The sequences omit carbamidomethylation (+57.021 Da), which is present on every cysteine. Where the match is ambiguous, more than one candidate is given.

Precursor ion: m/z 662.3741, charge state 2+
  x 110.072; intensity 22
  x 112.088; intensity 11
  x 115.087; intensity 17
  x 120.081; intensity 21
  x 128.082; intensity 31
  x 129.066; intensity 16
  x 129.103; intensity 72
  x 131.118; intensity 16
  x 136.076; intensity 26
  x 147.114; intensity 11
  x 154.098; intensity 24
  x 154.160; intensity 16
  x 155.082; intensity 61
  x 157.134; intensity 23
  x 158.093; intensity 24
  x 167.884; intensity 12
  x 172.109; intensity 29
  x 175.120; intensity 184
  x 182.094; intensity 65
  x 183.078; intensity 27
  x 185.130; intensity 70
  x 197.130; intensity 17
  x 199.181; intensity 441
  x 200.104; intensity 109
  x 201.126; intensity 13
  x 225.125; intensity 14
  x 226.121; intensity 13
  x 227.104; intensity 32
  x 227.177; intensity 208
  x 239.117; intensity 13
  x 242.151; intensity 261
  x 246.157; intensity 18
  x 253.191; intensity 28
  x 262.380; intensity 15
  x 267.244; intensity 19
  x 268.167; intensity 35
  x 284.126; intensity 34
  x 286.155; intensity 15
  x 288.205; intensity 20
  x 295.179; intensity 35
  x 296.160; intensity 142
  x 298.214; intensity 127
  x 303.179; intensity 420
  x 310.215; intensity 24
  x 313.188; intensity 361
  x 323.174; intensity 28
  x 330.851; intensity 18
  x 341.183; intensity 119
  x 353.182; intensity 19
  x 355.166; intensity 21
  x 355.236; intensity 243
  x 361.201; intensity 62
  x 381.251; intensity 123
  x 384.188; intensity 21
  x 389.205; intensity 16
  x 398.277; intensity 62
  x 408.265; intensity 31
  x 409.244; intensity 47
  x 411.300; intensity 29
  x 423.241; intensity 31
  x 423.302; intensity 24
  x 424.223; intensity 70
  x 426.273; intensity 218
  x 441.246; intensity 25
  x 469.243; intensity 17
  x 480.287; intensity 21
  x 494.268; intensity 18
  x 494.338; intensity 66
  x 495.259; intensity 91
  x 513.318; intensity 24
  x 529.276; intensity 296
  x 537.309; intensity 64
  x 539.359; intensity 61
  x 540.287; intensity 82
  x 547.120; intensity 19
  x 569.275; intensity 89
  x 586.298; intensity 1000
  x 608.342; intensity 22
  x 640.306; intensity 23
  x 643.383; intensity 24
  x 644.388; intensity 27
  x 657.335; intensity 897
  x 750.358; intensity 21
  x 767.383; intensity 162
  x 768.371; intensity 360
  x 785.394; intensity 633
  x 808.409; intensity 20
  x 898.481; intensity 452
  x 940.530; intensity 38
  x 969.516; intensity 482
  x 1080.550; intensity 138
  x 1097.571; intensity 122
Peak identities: 112.09 [Imm-R-NH3]; 129.07 [internal-AG]; 155.08 [internal-GP]; 157.13 [internal-AL-CO]; 158.09 [y1-NH3]; 172.11 [internal-QA-CO]; 175.12 [y1]; 185.13 [internal-AL]; 199.18 [a2]; 200.10 [internal-QA]; 226.12 [internal-AGP]; 227.10 [internal-PE]; 227.18 [b2]; 242.15 [internal-LQ]; 246.16 [y2]; 284.13 [internal-GPE]; 286.16 [y3-NH3]; 303.18 [y3]; 313.19 [internal-LQA]; 355.17 [internal-AGPE]; 355.24 [b3]; 398.28 [a4]; 408.27 [b4-H2O]; 409.24 [b4-NH3]; 426.27 [b4]; 441.25 [internal-QALQ]; 529.28 [y5]; 539.36 [b5]; 540.29 [y11-H2O(2+)]; 569.28 [y6-NH3]; 586.30 [y6]; 640.31 [y7-NH3]; 657.34 [y7]; 767.38 [y8-H2O]; 768.37 [y8-NH3]; 785.39 [y8]; 898.48 [y9]; 969.52 [y10]; 1080.55 [y11-NH3]; 1097.57 [y11]
Assignment: LLQALQAGPEGAR
P(correct): 99%
Mods: none
Calculated mass: 1322.7306 Da
Precursor error: +2.3 ppm
Cleavages seen: 10 of 12
Protein: Fanconi anemia group E protein (FANCE, Q9HB96)
Location: 29-41
Protein's organism: Homo sapiens
Precursor neutral mass: 1322.734 Da

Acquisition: The analysed material came from Homo sapiens. Peptide fragmentation: HCD.